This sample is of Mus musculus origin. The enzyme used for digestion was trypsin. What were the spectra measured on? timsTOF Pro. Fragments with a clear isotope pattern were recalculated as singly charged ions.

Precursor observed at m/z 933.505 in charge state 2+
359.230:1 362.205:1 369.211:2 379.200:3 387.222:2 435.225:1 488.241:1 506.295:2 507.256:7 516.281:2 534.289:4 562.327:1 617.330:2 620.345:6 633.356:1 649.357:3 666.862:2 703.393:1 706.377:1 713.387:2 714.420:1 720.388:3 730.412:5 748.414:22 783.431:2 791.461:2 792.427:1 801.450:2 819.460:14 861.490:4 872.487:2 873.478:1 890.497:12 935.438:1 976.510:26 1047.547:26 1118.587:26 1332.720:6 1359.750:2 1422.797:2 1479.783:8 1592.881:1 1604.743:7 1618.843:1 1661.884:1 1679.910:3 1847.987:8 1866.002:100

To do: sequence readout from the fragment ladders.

The precursor, m/z 933.505 with charge state 2+, has neutral mass 1864.995 Da.

The y ladder begins at 19.018 (water plus a proton) and is read from the C-terminus:
y 379.200: +360.182 = residues not identified by this step
y 507.256: +128.056 = Q
y 620.345: +113.089 = L/I
y 861.490: +241.145 = a mass that would fit L/I + Q
y 976.510: +115.020 = D
y 1047.547: +71.037 = A
y 1332.720: +285.173 = residues not identified by this step
y 1479.783: +147.063 = F
y 1592.881: +113.098 = L/I
y 1679.910: +87.029 = S
Last y ion to whole peptide (MH+): 186.09 = a mass that would fit W, or S + V

With a proton (1.007) as the starting point, the b ladder from the N-terminus reads:
b 387.222: +386.215 = residues not identified by this step
b 534.289: +147.067 = F
b 748.414: +214.125 = a mass that would fit L/I + T
b 819.460: +71.046 = A
b 890.497: +71.037 = A
b 1359.750: +469.253 = residues not identified by this step
b 1618.843: +259.093 = a mass that would fit C(+57.02) + V, or M + Q
Between the last b ion and the whole peptide (MH+ - H2O): 229.15 = a mass that would fit K + T

Joining the ladders at b 1618.843 and y 379.200: 131.03 = M

These steps get as far as (186.09 Da)SLF(214.125 Da)AAD(241.145 Da)LQM(229.15 Da), leaving the gaps open. I and L are not distinguished.

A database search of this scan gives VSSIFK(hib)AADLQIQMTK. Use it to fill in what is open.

VS accounts for the 186.09 gap (calc. 186.100).
K(hib) accounts for the 214.125 gap (calc. 214.132).
LQ accounts for the 241.145 gap (calc. 241.143).
TK accounts for the 229.15 gap (calc. 229.143).
Calculated mass 1864.997 Da; observed 1864.995 Da.

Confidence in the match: high, 90%
Interpreted peaks: 359.230 a4 | 362.205 internal-FK(hib) | 369.211 b4-18 | 379.200 y3 | 387.222 b4 | 435.225 internal-SSIF | 506.295 a5 | 507.256 y4 | 516.281 b5-18 | 534.289 b5 | 562.327 internal-SIFK(hib) | 620.345 y5 | 666.862 y11(2+) | 730.412 b6-18 | 748.414 b6 | 791.461 a7 | 801.450 b7-18 | 819.460 b7 | 861.490 y7 | 872.487 b8-18 | 873.478 b8-17 | 890.497 b8 | 976.510 y8 | 1047.547 y9 | 1118.587 b10 | 1332.720 y11 | 1359.750 b12 | 1479.783 y12 | 1592.881 y13 | 1618.843 b14 | 1661.884 y14-18 | 1679.910 y14 | 1866.002 prec